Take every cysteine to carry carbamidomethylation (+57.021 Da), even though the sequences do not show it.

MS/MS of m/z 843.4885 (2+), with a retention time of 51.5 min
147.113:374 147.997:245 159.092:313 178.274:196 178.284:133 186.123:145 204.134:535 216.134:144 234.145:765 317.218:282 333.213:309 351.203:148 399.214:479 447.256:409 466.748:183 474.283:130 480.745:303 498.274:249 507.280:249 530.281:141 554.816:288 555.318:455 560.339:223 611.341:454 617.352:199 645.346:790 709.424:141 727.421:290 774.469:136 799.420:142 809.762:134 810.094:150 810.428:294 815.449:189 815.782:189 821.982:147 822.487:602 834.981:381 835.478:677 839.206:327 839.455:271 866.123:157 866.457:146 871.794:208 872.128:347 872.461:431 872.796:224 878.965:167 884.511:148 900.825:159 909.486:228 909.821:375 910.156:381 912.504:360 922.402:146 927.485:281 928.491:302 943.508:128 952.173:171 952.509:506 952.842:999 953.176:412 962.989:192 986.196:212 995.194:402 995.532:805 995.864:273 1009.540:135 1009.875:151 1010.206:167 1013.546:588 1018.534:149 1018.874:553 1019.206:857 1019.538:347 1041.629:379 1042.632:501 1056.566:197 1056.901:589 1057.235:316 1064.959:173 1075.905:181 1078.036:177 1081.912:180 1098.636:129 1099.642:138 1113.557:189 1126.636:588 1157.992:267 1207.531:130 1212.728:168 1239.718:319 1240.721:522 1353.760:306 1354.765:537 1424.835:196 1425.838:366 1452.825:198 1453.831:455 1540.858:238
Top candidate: [Carbamyl]-AFRNIPGITLLNVSK (55%); alternatively something unlisted (45%)
What each peak is:
y1 147.113
y2 234.145
y3 333.213
y4 447.256
y5 560.339
y7 774.469
y10 1041.629
b5 645.346
b7 799.420
b8 912.504
b9 1013.546
b9^2 507.280
b10 1126.636
b11 1239.718
b12 1353.760
b13 1452.825
y2-H2O 216.134
b9-H2O 995.532
b9-H2O^2 498.274
b10-H2O^2 554.816
a5 617.352
a8 884.511
a10 1098.636
a13 1424.835
p-NH3^2 834.981
p-NH3^2 iso1 835.478
a10 iso1 1099.642

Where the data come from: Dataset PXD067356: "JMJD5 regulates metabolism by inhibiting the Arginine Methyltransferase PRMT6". The study's record names Homo sapiens and Mus musculus. The sample: genotype: JMJD5 catalytically dead mutant. Digestion protease: trypsin. For these measurements the instrument was Orbitrap Fusion Lumos and fragmentation was done by HCD.